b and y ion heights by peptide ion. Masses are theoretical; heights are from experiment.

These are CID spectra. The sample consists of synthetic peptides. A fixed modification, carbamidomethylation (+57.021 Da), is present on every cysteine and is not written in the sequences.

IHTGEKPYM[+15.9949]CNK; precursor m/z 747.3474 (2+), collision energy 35
```text
1347.582; I=7 [b11]
1243.545; I=84 [y10]
1233.539; I=7 [b10]
1142.497; I=14 [y9]
1073.508; I=21 [b9]
956.433; I=29 [y7]
828.338; I=100 [y6]
763.410; I=12 [b7]
731.285; I=22 [y5]
690.805; I=59 [y11^2]
674.295; I=10 [b11^2]
666.357; I=29 [b6]
622.276; I=40 [y10^2]
538.262; I=45 [b5]
421.186; I=33 [y3]
352.198; I=19 [b3]
251.150; I=14 [b2]
```

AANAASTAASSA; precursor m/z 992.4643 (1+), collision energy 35
```text
921.427; I=5 [y11]
903.417; I=100 [b11]
850.390; I=19 [y10]
816.385; I=28 [b10]
729.353; I=33 [b9]
665.310; I=6 [y8]
658.315; I=22 [b8]
594.273; I=3 [y7]
587.278; I=6 [b7]
507.241; I=2 [y6]
399.199; I=3 [b5]
335.156; I=2 [y4]
```

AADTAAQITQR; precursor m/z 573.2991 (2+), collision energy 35
```text
1003.517; I=6 [y9]
971.479; I=13 [b10]
888.490; I=9 [y8]
843.421; I=23 [b9]
787.442; I=27 [y7]
742.373; I=43 [b8]
716.405; I=100 [y6]
645.368; I=42 [y5]
629.289; I=23 [b7]
537.781; I=2 [y10^2]
517.309; I=34 [y4]
502.262; I=23 [y9^2]
501.230; I=25 [b6]
444.749; I=3 [y8^2]
430.193; I=43 [b5]
404.225; I=69 [y3]
394.225; I=2 [y7^2]
359.156; I=15 [b4]
303.178; I=24 [y2]
258.108; I=7 [b3]
175.119; I=5 [y1]
```